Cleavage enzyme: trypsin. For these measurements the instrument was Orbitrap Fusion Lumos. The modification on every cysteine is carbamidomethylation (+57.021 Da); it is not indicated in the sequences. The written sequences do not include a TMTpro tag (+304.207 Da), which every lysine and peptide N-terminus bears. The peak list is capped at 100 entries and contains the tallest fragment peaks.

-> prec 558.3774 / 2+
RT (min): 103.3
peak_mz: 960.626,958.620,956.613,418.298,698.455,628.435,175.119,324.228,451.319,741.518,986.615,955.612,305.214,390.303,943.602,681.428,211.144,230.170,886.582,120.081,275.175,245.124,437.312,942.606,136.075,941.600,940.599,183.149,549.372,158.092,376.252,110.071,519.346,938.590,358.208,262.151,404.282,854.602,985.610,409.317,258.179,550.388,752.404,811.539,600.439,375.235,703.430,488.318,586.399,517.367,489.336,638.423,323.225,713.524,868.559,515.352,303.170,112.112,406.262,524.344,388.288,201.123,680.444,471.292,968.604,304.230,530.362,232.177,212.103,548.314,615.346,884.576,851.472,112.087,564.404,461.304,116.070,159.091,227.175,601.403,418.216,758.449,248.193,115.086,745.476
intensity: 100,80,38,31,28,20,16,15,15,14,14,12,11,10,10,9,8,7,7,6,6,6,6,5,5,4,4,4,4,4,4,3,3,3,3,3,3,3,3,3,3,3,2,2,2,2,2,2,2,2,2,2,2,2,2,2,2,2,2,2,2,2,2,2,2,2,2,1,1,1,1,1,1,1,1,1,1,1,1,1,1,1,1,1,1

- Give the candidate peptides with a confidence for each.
  LPLLLSR (secure, 99%)

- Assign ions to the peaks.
  imm. R-NH3: 112.087
y1-NH3: 158.092
y1: 175.119
y2-NH3: 245.124
y2: 262.151
intact tag: 305.214
int PLL: 324.228
y3-NH3: 358.208
y3: 375.235
a1: 390.303
b1: 418.298
int PLLL: 437.312
y4-NH3: 471.292
y4: 488.318
b2: 515.352
int PLLLS: 524.344
p-H2O²⁺: 549.372
a3: 600.439
y5: 601.403
b3: 628.435
y6-H2O: 680.444
y6-NH3: 681.428
y6: 698.455
a4: 713.524
b4: 741.518
b5: 854.602

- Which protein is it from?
  Cytosolic purine 5'-nucleotidase (Nt5c2, Q3V1L4), residues 232 to 238.

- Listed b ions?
  b1, b2, b3, b4 and b5.

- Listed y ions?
  y1, y2, y3, y4, y5 and y6.

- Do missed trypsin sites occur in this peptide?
  None were missed.